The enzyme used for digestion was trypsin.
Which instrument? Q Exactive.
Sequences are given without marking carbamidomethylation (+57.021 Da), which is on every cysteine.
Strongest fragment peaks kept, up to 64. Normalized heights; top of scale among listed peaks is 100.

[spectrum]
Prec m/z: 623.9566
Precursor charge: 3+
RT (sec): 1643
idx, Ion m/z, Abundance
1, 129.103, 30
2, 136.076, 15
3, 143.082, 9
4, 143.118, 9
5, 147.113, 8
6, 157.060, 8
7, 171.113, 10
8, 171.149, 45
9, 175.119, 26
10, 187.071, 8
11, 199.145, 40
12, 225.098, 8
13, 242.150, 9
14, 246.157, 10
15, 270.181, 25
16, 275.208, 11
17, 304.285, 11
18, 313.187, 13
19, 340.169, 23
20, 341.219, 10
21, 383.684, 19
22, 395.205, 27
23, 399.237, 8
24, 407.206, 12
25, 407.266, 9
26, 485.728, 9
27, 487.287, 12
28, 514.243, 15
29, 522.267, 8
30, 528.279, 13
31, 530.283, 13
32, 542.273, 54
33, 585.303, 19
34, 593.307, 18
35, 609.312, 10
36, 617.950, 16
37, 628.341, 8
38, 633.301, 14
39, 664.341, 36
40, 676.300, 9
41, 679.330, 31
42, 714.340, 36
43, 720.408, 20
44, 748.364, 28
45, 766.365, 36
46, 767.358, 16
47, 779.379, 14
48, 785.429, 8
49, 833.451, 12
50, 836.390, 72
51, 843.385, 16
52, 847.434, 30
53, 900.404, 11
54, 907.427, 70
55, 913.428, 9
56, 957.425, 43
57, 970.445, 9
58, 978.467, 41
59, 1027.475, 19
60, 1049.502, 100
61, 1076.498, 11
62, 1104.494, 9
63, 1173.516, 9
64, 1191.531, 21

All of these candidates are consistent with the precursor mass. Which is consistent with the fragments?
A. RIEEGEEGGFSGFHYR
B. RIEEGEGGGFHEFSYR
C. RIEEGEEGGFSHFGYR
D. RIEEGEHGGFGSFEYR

C

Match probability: 99%
Assignments:
136.076 → imm(Y)
175.119 → y1
340.169 → y5++
383.684 → y6++
395.205 → y3
399.237 → b3
485.728 → y8++
514.243 → y9++
528.279 → b4
542.273 → y4
585.303 → b5
617.950 → p-H2O+++
679.330 → y5
714.340 → b6
748.364 → y6-H2O
766.365 → y6
843.385 → b7
900.404 → b8
913.428 → y7
957.425 → b9
970.445 → y8
1027.475 → y9
1076.498 → a10
1104.494 → b10
1173.516 → b11-H2O
1191.531 → b11
Looks chimeric with: VVAAAGDAAFEAR, 2+, precursor 624.32. Ions: b2 199.145, y2 246.157, b3 270.181, b4 341.219, y4 522.267, y5 593.307, y6 664.341, y8 836.390, y9 907.427, y10 978.467, y11 1049.502